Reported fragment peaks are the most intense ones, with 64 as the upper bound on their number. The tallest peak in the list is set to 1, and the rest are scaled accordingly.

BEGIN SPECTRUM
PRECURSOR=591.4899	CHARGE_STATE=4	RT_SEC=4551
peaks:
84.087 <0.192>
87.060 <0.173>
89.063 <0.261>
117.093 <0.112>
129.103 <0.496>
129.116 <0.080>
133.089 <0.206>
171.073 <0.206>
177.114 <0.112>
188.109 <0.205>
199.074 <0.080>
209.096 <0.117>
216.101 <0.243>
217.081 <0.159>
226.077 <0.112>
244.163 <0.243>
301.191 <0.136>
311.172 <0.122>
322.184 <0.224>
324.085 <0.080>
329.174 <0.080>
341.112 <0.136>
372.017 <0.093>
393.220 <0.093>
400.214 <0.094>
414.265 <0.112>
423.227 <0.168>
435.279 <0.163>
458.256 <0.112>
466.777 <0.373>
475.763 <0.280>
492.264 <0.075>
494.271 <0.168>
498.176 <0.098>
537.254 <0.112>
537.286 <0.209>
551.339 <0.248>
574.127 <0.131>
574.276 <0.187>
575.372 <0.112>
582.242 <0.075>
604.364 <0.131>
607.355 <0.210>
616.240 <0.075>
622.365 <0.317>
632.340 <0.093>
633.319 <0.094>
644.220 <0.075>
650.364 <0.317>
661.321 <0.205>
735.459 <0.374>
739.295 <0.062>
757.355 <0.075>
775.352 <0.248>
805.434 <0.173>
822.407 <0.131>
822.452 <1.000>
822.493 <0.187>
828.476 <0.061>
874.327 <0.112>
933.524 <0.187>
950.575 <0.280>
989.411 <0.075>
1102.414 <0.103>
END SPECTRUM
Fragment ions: y(1)-H2O = 129.103, y(7) = 775.352, y(2) = 244.163, y(6) = 661.321, y(5) = 574.276, b(2) = 217.081, b(7) = 874.327, b(9) = 1102.414, b(2)-H2O = 199.074, b(10)^2+ = 616.240, y(7)-H2O = 757.355
First choice: TDNNHYENNENNENSSENPK
Confidence: 90%
Modifications: none; Calculated mass: 2361.9330 Da; Precursor mass error: -1.1 ppm; Backbone bonds with an ion: 8 of 19; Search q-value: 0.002; Taxon: Helicobacter pylori; Order not shown by the fragments: T1-D2, N3-E7, N11-E13, S16-N18, P19-K20

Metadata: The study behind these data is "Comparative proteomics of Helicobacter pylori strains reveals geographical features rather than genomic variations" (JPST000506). Sample details: organism: Helicobacter pylori. Protease for the digest: trypsin.